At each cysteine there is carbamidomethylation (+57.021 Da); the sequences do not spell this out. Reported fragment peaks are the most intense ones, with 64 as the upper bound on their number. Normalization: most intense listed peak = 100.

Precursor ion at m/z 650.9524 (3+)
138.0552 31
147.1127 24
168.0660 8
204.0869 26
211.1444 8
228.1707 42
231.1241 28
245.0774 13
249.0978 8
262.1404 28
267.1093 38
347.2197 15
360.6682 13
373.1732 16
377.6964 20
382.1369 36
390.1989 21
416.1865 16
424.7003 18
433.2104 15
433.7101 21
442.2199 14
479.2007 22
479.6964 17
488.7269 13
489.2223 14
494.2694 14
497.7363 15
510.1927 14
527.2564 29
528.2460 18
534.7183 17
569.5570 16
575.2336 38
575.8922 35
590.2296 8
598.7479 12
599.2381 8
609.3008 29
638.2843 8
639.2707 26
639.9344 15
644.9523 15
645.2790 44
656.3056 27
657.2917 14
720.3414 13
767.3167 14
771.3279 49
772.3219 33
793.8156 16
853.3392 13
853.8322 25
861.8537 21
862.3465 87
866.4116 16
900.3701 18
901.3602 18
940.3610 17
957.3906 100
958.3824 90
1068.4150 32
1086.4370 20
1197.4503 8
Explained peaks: {"147.1127": "y1", "262.1404": "y2", "390.1989": "y3", "527.2564": "y4", "656.3056": "y5", "771.3279": "y6", "900.3701": "y7", "957.3906": "y8", "479.2007": "y8^2", "1086.4370": "y9", "793.8156": "y13^2", "862.3465": "y14^2", "575.2336": "y14^3", "228.1707": "b2", "494.2694": "b4", "609.3008": "b5", "433.2104": "b7^2", "497.7363": "b8^2", "373.1732": "y3-NH3", "638.2843": "y5-H2O", "639.2707": "y5-NH3", "940.3610": "y8-NH3", "1068.4150": "y9-H2O", "534.7183": "y9-H2O^2", "598.7479": "y10-H2O^2", "599.2381": "y10-NH3^2", "853.3392": "y14-H2O^2", "853.8322": "y14-NH3^2", "211.1444": "b2-NH3", "347.2197": "b3-H2O", "720.3414": "b6-NH3", "360.6682": "b6-NH3^2", "424.7003": "b7-NH3^2", "488.7269": "b8-H2O^2", "489.2223": "b8-NH3^2", "772.3219": "b13-H2O^2", "644.9523": "precursor-H2O^3", "645.2790": "precursor-NH3^3", "245.0774": "int. ED", "249.0978": "int. HE-H2O", "267.1093": "int. HE", "382.1369": "int. HED", "510.1927": "int. HEDQ"}
Sequences that fit:
  VKHEDQQQ[Deamidated]GEDEHQDK (very likely, 90%)
  VKHEDQQ[Deamidated]QGEDEHQDK (long shot, 5%)
These differ only in where the modification sits.
Mass error: +0.1 ppm | Explained intensity: 70% | Protein match: Beta-casein (CSN2, P05814) | Residues whose order the peaks leave open: V1-K2

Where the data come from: The specimen is from Homo sapiens. Sample details: material: breast milk. Proteins were subjected to digestion with trypsin. The fragmentation method was HCD.